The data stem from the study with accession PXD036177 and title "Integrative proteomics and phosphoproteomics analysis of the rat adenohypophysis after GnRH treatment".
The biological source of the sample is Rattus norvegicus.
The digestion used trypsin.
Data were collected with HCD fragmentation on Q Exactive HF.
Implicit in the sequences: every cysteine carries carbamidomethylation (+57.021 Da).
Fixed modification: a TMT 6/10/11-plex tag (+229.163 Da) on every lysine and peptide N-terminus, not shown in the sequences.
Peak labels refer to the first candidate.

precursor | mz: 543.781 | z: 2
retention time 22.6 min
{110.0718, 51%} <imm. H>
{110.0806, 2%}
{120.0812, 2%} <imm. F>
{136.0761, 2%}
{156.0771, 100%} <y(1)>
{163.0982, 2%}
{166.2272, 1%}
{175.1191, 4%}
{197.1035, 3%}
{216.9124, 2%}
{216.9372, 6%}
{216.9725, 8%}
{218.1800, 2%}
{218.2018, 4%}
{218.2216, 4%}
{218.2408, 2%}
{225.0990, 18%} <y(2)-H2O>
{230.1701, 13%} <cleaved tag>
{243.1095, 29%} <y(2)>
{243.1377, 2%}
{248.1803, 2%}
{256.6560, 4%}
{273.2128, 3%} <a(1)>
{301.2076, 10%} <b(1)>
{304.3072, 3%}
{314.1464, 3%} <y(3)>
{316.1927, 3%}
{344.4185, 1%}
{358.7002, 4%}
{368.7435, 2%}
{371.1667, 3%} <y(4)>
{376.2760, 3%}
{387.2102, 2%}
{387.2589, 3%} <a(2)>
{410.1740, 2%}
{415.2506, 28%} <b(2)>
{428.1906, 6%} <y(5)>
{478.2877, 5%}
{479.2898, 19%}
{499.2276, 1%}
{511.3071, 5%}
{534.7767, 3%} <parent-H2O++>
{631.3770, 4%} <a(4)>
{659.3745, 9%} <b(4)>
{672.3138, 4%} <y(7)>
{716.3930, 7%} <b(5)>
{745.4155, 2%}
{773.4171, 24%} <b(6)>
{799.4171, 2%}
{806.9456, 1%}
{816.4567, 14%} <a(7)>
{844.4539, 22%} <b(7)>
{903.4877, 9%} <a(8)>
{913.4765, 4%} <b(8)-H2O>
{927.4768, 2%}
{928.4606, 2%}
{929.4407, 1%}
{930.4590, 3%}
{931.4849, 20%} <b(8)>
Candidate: ANPFGGASH (99%)
Molecular formula: C45[13C]4H72N13[15N]O14; Calculated mass: 1085.5457 Da; Explained intensity: 77%; Backbone bonds with an ion: 7 of 8; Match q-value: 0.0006; From protein: Small ribosomal subunit protein uS12 (Rps23, P62268); Protein's organism: Rattus norvegicus; Termini: one end was not made by the enzyme; Order not fixed by the main ion series: P3-F4